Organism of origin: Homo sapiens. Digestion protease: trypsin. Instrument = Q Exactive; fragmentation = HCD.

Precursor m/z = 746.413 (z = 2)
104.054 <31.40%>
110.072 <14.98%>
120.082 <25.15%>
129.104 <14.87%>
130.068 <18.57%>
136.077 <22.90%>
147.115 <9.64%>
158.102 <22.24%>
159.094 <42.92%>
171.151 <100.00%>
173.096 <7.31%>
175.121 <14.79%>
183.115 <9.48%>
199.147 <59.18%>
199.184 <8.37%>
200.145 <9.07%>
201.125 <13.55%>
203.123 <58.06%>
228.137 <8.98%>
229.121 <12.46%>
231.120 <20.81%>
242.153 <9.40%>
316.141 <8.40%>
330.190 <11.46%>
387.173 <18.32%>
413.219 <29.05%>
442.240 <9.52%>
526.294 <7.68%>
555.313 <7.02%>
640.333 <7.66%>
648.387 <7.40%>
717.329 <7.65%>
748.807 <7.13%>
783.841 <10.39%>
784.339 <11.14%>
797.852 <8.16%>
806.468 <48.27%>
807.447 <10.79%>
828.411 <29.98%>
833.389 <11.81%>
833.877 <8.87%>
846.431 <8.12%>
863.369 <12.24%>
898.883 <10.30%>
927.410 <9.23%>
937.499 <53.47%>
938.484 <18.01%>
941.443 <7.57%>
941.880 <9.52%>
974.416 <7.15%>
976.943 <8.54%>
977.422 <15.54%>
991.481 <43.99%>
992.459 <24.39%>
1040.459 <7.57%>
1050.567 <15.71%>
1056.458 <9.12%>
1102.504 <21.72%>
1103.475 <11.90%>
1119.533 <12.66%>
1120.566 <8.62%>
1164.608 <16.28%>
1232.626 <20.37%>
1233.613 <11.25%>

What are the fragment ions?
175.121 y1+ +R, 648.387 y5+, 806.468 y7+ +GT, 937.499 y8+ +M, 1050.567 y9+ +L, 1164.608 y10+ +N, 229.121 b2+ +LD, 442.240 b4+ +VN, 555.313 b5+ +L, 991.481 b9+, 201.125 a2+, 104.054 immonium M, 120.082 immonium F

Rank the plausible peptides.
LDVNLMGTFNVIR, firm, 99%

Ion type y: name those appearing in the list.
y1, y5, y7, y8, y9 and y10.

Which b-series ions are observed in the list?
b2, b4, b5 and b9.

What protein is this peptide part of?
3-hydroxyacyl-CoA dehydrogenase type-2 (HSD17B10, Q99714), residues 118 to 130.